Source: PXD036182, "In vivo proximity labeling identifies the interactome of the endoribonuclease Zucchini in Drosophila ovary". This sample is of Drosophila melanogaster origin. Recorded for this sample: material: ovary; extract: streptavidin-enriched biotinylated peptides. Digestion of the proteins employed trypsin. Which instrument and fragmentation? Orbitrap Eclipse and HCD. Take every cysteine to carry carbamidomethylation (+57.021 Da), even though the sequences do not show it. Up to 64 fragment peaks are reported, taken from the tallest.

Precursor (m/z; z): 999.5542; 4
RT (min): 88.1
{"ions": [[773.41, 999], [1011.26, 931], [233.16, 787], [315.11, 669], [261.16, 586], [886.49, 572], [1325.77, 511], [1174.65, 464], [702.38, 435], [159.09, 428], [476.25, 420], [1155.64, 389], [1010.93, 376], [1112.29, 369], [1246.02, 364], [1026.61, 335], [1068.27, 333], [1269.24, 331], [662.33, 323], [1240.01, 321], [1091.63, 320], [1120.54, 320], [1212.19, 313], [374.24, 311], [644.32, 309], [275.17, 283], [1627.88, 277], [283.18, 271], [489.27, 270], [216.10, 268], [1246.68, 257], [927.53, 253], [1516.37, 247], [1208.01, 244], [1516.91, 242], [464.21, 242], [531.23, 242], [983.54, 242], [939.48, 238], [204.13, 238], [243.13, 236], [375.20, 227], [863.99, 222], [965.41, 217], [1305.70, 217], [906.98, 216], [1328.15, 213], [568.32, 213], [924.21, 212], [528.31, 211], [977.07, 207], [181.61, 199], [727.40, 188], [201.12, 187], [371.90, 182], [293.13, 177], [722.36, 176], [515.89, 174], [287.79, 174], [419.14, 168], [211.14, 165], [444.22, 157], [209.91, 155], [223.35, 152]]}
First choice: IFNTWMGDPGKVLLLEEVVKVIQEEKLLANVDVAGK (99%)
Molecular formula: C183H300N44O53S | Monoisotopic mass: 3994.1853 Da | Source protein: (S)-3-amino-2-methylpropionate transaminase (Gabat, Q8MYV0) | Protein positions: 365-400 | Organism: Drosophila melanogaster | Observed mass: 3994.188 Da
Peak assignments: 159.09 Imm-W; 204.13 y(2); 216.10 NT internal; 233.16 a(2); 243.13 LE internal; 261.16 b(2); 275.17 y(3); 283.18 PGK internal; 374.24 y(4); 375.20 b(3); 476.25 b(4); 489.27 y(5); 644.32 b(5)-H2O; 662.33 b(5); 702.38 y(7); 773.41 y(8); 886.49 y(9); 927.53 y(17)^2; 965.41 b(8); 977.07 y(18)^2; 1010.93 y(28)^3; 1011.26 y(28)^3 isotope; 1026.61 y(19)^2; 1068.27 y(30)^3; 1155.64 y(21)^2; 1208.01 b(32)^3; 1212.19 y(22)^2; 1305.70 b(23)^2